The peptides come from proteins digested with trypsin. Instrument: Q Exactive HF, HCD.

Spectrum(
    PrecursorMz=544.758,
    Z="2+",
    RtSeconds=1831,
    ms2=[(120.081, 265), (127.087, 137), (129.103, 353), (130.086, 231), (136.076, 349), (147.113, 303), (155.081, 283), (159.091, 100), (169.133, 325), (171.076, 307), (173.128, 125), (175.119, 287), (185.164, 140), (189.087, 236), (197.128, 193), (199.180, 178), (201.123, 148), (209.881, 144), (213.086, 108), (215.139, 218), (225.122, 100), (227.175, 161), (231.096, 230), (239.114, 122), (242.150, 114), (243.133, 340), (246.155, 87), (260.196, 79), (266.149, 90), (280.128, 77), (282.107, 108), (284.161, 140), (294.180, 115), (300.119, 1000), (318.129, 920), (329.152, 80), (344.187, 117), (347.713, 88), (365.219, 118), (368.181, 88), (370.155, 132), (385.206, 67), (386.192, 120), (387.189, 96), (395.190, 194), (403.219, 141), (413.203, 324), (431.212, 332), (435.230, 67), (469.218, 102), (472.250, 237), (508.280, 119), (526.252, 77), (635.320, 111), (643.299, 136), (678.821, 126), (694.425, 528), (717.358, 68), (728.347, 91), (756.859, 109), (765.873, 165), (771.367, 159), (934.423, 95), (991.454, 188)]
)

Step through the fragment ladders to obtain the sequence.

Given a precursor m/z of 544.758 and a charge of 2+, the neutral mass equals 1087.501 Da.

y series from the C-terminal end, starting value H2O + H+ (19.018):
y1 147.113: +128.095 = K
y2 294.180: +147.067 = F
y3 365.219: +71.039 = A
y5 643.299: +278.080 = a gap, perhaps D + Y, or M + M(+15.99)
y? 771.367: +128.068 = a gap, perhaps Q, or A + G
y? 934.423: +163.056 = Y
y? 991.454: +57.031 = G
The whole peptide (MH+) lies 97.05 above the last y ion, matching P

So far the sequence reads PGY<128.068><278.080>AFK, with masses in place of the unread parts.

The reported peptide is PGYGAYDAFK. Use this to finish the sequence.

The gap of 128.068 is GA, calculated 128.059.
The gap of 278.080 is YD, calculated 278.090.
Total: 1087.497 Da calculated, 1087.501 Da from the precursor.

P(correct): 0.99
Fragment matches: 147.113 [y(1)], 294.180 [y(2)], 365.219 [y(3)], 643.299 [y(5)], 771.367 [y(7)], 386.192 [y(7)++], 934.423 [y(8)], 991.454 [y(9)], 155.081 [b(2)], 129.103 [y(1)-H2O], 130.086 [y(1)-NH3], 127.087 [a(2)], 120.081 [Imm-F], 136.076 [Imm-Y]